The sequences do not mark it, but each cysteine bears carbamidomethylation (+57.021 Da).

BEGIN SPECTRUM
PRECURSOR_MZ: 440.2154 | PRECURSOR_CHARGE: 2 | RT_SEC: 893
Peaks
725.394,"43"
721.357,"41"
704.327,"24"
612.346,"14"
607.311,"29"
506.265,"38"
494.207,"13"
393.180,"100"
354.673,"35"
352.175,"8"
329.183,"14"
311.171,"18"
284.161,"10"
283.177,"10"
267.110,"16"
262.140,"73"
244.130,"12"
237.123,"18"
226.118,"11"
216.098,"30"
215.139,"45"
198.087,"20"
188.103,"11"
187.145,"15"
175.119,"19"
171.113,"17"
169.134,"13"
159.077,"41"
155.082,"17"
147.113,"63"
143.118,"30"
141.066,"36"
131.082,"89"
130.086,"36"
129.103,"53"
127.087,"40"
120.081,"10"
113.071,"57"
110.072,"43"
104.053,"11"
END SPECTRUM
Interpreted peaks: y1 +K = 147.113 | y2 +D = 262.140 | y3 +M = 393.180 | y4 +I = 506.265 | y5 +T = 607.311 | y6 +N = 721.357 | b2 +GT = 159.077 | y1-18 = 129.103 | y1-17 = 130.086 | y2-18 = 244.130 | y6-17 = 704.327 | y6-18^2 = 352.175 | b2-18 = 141.066 | a2 = 131.082 | int(TI-28) = 187.145 | int(TN-28) = 188.103 | int(TN-18) = 198.087 | int(TI) = 215.139 | int(TN) = 216.098 | int(NTI-18) = 311.171 | int(NTI) = 329.183 | imm M = 104.053
Suggested sequence: GTNTIMDK (very high, 99%)
Molecular formula: C35H62N10O14S
Monoisotopic mass: 878.4168 Da
Error: -0.6 ppm
Share of listed intensity explained: 66%
Bond coverage: 6 of 7
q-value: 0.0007
Observed mass: 878.416 Da
Order taken from the database: G1-T2

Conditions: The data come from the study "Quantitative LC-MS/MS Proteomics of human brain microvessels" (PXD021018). Sample: Homo sapiens. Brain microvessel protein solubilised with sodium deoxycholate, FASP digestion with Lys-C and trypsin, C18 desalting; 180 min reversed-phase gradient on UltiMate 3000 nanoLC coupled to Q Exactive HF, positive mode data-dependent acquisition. Conditions of this sample: material: brain microvessels; extract: tryptic peptides (FASP). Proteins were proteolysed with trypsin. Precursors were fragmented using HCD; instrument: Q Exactive HF.